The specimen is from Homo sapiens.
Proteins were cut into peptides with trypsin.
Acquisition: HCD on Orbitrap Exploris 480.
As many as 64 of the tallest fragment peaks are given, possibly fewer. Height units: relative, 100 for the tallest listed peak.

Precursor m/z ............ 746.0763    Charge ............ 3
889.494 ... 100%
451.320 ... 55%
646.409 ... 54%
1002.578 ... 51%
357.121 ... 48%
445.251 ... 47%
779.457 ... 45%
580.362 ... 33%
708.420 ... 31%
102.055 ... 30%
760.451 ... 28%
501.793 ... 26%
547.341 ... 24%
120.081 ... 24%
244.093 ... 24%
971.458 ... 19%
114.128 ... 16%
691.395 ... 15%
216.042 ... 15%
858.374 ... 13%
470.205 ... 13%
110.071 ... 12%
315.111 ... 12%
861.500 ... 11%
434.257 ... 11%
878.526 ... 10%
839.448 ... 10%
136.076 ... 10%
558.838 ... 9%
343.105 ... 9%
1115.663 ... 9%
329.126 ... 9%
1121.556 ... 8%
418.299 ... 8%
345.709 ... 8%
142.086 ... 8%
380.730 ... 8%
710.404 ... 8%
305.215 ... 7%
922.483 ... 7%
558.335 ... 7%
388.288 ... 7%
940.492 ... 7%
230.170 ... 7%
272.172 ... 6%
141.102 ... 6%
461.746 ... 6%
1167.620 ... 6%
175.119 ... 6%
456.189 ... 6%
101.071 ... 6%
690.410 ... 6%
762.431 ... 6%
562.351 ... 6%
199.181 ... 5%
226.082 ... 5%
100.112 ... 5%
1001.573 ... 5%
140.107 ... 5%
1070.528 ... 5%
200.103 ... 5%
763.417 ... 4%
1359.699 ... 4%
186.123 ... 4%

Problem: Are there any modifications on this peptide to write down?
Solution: Yes. What should be reported: a TMTpro tag on the N-terminus, phosphorylation on Y8 and a TMTpro tag on K13.

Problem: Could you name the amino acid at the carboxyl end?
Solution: Lysine (K)

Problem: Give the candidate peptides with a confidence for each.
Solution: [TMTpro]-ELVNEIIY[Phospho]VAQEK[TMTpro]
Confidence: firm, 99%
Close rivals: none

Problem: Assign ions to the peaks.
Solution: {"y1": 451.32, "y2": 580.36, "y3": 708.42, "y4": 779.46, "y5": 878.53, "y6": 1121.56, "b1": 434.26, "b2": 547.34, "b3": 646.41, "b4": 760.45, "b5": 889.49, "b6": 1002.58, "b7": 1115.66, "y2-H2O": 562.35, "y3-H2O": 690.41, "y3-NH3": 691.40, "y3-H2O²⁺": 345.71, "y4-NH3": 762.43, "y5-NH3": 861.50, "int AQ": 200.10, "int NE-H2O": 226.08, "int NE": 244.09, "int Y[Phospho]V-CO": 315.11, "int IY[Phospho]-CO": 329.13, "int Y[Phospho]V": 343.11, "int IY[Phospho]": 357.12, "int IY[Phospho]V": 456.19, "int IIY[Phospho]": 470.21, "imm. Q": 101.07, "imm. E": 102.06, "imm. Y": 136.08, "imm. Y(ph)": 216.04, "whole tag": 305.22}

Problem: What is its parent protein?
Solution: Very large A-kinase anchor protein (CRYBG3, Q68DQ2), residues 1307 to 1319.